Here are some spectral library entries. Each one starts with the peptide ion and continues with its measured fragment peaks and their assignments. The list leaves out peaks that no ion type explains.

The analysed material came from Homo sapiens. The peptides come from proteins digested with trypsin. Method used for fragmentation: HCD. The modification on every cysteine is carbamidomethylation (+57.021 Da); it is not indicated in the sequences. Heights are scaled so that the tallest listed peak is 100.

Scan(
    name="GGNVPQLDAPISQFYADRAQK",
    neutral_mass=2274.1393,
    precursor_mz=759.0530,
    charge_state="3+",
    peak_mz=np.array([101.071,115.050,120.081,129.102,130.086,136.075,147.112,169.097,172.071,198.123,201.099,226.118,229.093,300.166,328.161,339.202,454.228,502.309,525.266,607.303,617.335,688.373,712.369,747.886,805.403,851.435,861.941,917.460,925.972,965.988,974.498,998.502,1126.563,1213.592,1326.678,1423.732,1494.770,1609.801,1722.878]),
    int=np.array([4,14,11,7,3,7,6,6,3,8,3,47,91,56,21,13,21,9,18,5,4,9,19,14,12,13,23,10,8,8,100,12,5,13,3,31,13,7,7]),
    ann=["immonium Q","b2+","immonium F","y1-H2O+","y1-NH3+","immonium Y","y1+","int. AP","int. GN","int. PQ-CO","a3+","int. PQ","b3+","y5-H2O++","b4+","int. PQL","int. PQLD","y4+","int. PQLDA","y10++","y5+","y6+","y12++","y13++","y14++","y7+","y15++","y16-NH3++","y16++","y17-NH3++","y17++","y8+","y9+","y10+","y11+","y12+","y13+","y14+","y15+"]
)
Probability correct: 99%

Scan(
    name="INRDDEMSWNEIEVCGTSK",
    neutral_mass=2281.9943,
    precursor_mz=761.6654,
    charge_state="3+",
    peak_mz=np.array([102.055,104.053,129.102,130.086,147.112,159.091,215.139,216.097,226.082,234.144,243.135,244.092,274.118,392.214,552.244,614.291,631.265,651.314,695.790,743.329,780.354,874.368,893.438,933.413,943.392,944.384,961.400,1022.482,1119.486,1136.527,1147.482,1261.519,1390.570]),
    int=np.array([12,14,29,12,22,80,9,10,10,16,8,21,10,19,41,12,10,48,27,28,100,33,59,9,24,10,56,28,18,26,24,10,19]),
    ann=["immonium E","immonium M","y1-H2O+","y1-NH3+","y1+","y3-H2O++","int. EI-CO","int. NE-CO","int. NE-H2O","y2+","int. EI","int. NE","int. SW","y4+","y5+","b5+","b10++","y6+","b11++","b6+","y7+","b7+","y8+","a8+","b8-H2O+","b8-NH3+","b8+","y9+","y10-NH3+","y10+","b9+","b10+","b11+"]
)
Probability correct: 90%